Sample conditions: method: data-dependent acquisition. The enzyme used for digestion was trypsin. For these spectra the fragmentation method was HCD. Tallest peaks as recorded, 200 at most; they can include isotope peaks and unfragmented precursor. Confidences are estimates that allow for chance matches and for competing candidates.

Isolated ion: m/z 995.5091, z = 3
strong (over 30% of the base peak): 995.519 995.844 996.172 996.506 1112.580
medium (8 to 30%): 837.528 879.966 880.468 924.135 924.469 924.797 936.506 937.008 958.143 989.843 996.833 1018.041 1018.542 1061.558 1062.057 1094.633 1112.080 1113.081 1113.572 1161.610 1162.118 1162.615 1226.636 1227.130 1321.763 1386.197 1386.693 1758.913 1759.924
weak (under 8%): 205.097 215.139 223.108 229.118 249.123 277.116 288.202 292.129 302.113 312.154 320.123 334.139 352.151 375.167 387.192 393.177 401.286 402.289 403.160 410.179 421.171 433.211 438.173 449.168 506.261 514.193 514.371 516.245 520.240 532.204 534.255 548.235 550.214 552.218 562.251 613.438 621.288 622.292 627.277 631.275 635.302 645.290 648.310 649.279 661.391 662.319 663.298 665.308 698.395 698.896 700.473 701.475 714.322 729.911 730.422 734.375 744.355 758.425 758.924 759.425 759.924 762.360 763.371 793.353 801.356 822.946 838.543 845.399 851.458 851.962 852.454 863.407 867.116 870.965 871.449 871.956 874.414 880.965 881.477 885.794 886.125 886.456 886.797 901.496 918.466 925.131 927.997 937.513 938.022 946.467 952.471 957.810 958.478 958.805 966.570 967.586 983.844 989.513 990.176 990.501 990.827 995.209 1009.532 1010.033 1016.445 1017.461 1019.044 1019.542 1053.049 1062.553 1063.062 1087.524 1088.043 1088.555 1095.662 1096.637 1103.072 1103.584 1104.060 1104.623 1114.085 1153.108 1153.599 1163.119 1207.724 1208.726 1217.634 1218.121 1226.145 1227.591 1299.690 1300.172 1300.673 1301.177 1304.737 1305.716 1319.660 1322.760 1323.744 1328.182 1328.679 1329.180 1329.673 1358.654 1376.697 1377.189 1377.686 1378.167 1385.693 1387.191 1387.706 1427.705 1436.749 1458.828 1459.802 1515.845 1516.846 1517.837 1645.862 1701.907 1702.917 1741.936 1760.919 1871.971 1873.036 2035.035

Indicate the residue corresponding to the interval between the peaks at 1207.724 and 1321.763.
For a gap of 114.039, the match is asparagine (N), with residue mass 114.043.

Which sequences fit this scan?
LTN(+0.98)GFEVTSYIGGEGHNLQEHSVILIR (secure, 99%)

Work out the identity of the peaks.
288.20 (y2), 401.29 (y3), 514.37 (y4), 613.44 (y5), 700.47 (y6), 837.53 (y7), 966.57 (y8), 1094.63 (y9), 1207.72 (y10), 1321.76 (y11), 661.39 (y11^2), 1458.83 (y12), 729.91 (y12^2), 1515.85 (y13), 758.43 (y13^2), 822.95 (y14^2), 1701.91 (y15), 851.46 (y15^2), 1758.91 (y16), 879.97 (y16^2), 936.51 (y17^2), 1018.04 (y18^2), 1061.56 (y19^2), 1112.08 (y20^2), 1161.61 (y21^2), 1226.15 (y22^2), 1299.69 (y23^2), 1328.18 (y24^2), 885.79 (y24^3), 1385.69 (y25^2), 924.14 (y25^3), 957.81 (y26^3), 215.14 (b2), 387.19 (b4), 534.26 (b5), 663.30 (b6), 762.36 (b7), 863.41 (b8), 1304.74 (y11-NH3), 870.97 (y16-H2O^2), 871.45 (y16-NH3^2), 928.00 (y17-NH3^2), 1009.53 (y18-NH3^2), 1053.05 (y19-NH3^2), 1103.07 (y20-H2O^2), 1103.58 (y20-NH3^2), 1153.11 (y21-NH3^2), 1217.63 (y22-NH3^2), 1319.66 (y24-NH3^2), 1376.70 (y25-H2O^2), 1427.71 (y26-NH3^2), 312.15 (b3-H2O), 516.25 (b5-H2O), 645.29 (b6-H2O), 744.36 (b7-H2O), 845.40 (b8-H2O), 506.26 (a5), 635.30 (a6), 734.38 (a7), 989.51 (parent-H2O^3), 205.10 (internal GF), 229.12 (internal EV), 249.12 (internal FE-CO), 277.12 (internal FE), 320.12 (internal N(+0.98)GF), 334.14 (internal GFE), 352.15 (internal TSY), 421.17 (internal TN(+0.98)GF), 433.21 (internal GFEV), 438.17 (internal EGHN), 449.17 (internal N(+0.98)GFE), 402.29 (y3 iso1), 701.48 (y6 iso1), 758.92 (y13^2 iso1), 759.43 (y13^2 iso2), 759.92 (y13^2 iso3), 851.96 (y15^2 iso1), 871.96 (y16-NH3^2 iso1), 880.47 (y16^2 iso1), 880.97 (y16^2 iso2), 924.47 (y25^3 iso1), 924.80 (y25^3 iso2), 925.13 (y25^3 iso3), 937.01 (y17^2 iso1), 937.51 (y17^2 iso2), 938.02 (y17^2 iso3), 958.14 (y26^3 iso1), 958.48 (y26^3 iso2), 958.81 (y26^3 iso3), 989.84 (parent-H2O^3 iso1), 990.18 (parent-H2O^3 iso2), 990.50 (parent-H2O^3 iso3), 1010.03 (y18-NH3^2 iso1), 1018.54 (y18^2 iso1), 1019.04 (y18^2 iso2), 1019.54 (y18^2 iso3), 1062.06 (y19^2 iso1), 1062.55 (y19^2 iso2), 1063.06 (y19^2 iso3), 1112.58 (y20^2 iso1), 1113.08 (y20^2 iso2), 1162.12 (y21^2 iso1), 1162.62 (y21^2 iso2), 1163.12 (y21^2 iso3), 1208.73 (y10 iso1), 1226.64 (y22^2 iso1), 1227.13 (y22^2 iso2), 1322.76 (y11 iso1), 1328.68 (y24^2 iso1), 1329.18 (y24^2 iso2), 1329.67 (y24^2 iso3), 1377.19 (y25-H2O^2 iso1), 1377.69 (y25-H2O^2 iso2), 1386.20 (y25^2 iso1), 1386.69 (y25^2 iso2), 1387.19 (y25^2 iso3), 1516.85 (y13 iso1), 1517.84 (y13 iso2), 1702.92 (y15 iso1), 1759.92 (y16 iso1), 1760.92 (y16 iso2)